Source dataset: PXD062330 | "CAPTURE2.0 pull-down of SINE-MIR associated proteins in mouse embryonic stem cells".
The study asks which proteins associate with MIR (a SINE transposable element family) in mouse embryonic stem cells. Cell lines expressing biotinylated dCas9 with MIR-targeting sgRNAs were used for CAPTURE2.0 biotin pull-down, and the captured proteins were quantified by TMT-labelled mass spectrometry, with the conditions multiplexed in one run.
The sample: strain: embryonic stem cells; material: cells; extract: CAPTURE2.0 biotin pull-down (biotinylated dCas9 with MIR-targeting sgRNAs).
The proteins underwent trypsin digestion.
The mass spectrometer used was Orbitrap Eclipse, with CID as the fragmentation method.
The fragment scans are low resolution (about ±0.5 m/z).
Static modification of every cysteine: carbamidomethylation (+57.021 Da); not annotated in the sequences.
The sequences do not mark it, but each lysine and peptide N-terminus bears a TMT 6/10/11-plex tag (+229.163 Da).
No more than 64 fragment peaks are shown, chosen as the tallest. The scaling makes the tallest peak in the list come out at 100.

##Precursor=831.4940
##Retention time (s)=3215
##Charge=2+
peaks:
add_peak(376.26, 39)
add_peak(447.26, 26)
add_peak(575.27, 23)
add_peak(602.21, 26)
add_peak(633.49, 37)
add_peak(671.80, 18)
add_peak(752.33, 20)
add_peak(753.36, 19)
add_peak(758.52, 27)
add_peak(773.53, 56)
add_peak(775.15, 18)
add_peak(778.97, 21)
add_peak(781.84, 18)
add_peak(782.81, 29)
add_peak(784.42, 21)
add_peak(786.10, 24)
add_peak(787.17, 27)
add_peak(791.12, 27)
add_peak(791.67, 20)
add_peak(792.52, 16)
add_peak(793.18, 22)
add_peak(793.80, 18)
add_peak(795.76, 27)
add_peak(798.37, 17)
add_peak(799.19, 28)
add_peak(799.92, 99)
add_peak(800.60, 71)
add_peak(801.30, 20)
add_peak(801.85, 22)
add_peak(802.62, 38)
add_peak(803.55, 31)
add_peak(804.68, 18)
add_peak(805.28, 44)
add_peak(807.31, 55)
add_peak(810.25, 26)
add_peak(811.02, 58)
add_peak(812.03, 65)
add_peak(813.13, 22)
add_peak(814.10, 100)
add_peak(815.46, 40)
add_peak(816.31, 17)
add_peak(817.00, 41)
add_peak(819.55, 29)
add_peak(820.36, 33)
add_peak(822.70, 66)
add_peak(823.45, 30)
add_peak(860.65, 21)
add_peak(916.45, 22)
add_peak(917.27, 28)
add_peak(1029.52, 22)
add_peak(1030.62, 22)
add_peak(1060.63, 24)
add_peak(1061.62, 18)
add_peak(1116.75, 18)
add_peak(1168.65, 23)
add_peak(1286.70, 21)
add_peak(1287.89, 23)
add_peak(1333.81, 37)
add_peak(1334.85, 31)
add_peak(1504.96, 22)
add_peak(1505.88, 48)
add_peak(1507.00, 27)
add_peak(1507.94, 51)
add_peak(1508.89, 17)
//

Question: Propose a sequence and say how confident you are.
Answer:
#1 VGSESLNLSVAK [secure]

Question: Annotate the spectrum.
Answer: 376.26 y1+ +K | 447.26 y2+ +A | 633.49 y4+ +SV | 860.65 y6+ +NL | 1060.63 y8+ +SL | 1333.81 y11+ +GSE | 602.21 b4+ | 802.62 b6+ +SL | 916.45 b7+ +N | 1029.52 b8+ +L | 1116.75 b9+ +S | 1286.70 b11+ +VA | 784.42 b6-H2O+ | 822.70 parent-H2O++ | 1061.62 y8+ iso1 | 1334.85 y11+ iso1

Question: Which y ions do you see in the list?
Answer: y1, y2, y4, y6, y8 and y11.

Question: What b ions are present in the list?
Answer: b4, b6, b7, b8, b9 and b11.

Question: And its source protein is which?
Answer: DNA-directed RNA polymerase I subunit RPA49 (Polr1e, Q8K202), residues 222 to 233.